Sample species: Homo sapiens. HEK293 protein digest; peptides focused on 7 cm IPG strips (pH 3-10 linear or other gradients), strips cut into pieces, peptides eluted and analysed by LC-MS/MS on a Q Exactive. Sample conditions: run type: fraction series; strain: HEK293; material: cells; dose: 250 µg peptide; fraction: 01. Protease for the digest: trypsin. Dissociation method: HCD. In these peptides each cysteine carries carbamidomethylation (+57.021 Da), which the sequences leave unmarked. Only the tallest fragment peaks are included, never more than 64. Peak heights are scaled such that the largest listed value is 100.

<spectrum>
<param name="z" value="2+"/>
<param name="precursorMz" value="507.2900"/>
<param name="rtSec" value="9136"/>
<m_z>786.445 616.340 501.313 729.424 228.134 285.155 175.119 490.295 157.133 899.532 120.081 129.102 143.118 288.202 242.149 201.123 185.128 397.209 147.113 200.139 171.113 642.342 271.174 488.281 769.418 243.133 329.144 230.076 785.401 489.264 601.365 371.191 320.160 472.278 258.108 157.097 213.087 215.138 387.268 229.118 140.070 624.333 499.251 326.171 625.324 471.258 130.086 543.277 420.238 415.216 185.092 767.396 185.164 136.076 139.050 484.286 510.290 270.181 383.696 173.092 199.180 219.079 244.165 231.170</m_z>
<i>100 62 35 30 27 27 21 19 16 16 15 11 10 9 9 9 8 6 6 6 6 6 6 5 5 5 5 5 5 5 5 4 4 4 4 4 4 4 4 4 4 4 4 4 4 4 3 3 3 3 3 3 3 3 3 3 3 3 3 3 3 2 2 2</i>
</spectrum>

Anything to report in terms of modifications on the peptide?
Yes, modified as follows: carbamylation on the N-terminus.

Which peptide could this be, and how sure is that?
1) (carb)-ALGIDNVLR - almost certain, 99%

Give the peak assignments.
143.118,int(LG-CO)
171.113,int(LG)
175.119,y1+
200.139,a2+
201.123,int(ID-CO)
228.134,b2+
229.118,int(ID)
230.076,int(DN)
271.174,y2-NH3+
285.155,b3+
288.202,y2+
329.144,int(DNV)
387.268,y3+
484.286,y4-NH3+
501.313,y4+
616.340,y5+
729.424,y6+
769.418,y7-NH3+
786.445,y7+
899.532,y8+

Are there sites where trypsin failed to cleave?
No missed sites.

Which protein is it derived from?
Probable ATP-dependent RNA helicase DHX35 (DHX35, Q9H5Z1), residues 436 to 444.

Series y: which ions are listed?
y1, y2, y3, y4, y5, y6, y7 and y8.

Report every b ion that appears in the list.
b2 and b3.